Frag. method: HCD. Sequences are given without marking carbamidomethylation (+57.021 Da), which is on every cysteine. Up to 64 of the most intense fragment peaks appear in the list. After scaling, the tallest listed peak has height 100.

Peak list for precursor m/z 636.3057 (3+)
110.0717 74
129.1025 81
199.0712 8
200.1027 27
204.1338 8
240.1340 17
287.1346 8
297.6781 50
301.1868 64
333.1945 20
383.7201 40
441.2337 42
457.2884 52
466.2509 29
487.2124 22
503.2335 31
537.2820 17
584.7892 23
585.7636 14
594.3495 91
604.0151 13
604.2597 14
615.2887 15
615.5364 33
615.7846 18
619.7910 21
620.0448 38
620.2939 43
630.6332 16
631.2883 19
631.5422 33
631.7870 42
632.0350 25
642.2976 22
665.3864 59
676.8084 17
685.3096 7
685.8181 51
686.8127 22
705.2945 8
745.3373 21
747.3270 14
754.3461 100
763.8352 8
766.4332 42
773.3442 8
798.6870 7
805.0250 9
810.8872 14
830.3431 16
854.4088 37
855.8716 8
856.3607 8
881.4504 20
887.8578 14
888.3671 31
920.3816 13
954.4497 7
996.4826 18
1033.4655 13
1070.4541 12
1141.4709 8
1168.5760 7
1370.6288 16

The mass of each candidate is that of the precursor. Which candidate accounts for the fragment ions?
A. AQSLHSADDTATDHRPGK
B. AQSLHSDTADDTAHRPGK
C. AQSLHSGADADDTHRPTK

Answer: B

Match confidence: 0.99
Identified fragments: 110.0717 = H immonium, 129.1025 = y1-H2O+, 200.1027 = b2+, 204.1338 = y2+, 287.1346 = b3+, 297.6781 = y5++, 301.1868 = y3+, 333.1945 = y6++, 383.7201 = y7++, 441.2337 = y8++, 457.2884 = y4+, 466.2509 = TAHR internal, 537.2820 = b5+, 584.7892 = y11++, 594.3495 = y5+, 630.6332 = precursor-NH3+++, 642.2976 = y12++, 665.3864 = y6+, 676.8084 = y13-H2O++, 685.8181 = y13++, 745.3373 = y14-H2O++, 754.3461 = y14++, 766.4332 = y7+, 810.8872 = y15++, 854.4088 = y16++, 881.4504 = y8+, 996.4826 = y9+, 1141.4709 = b11+, 1168.5760 = y11+, 1370.6288 = y13+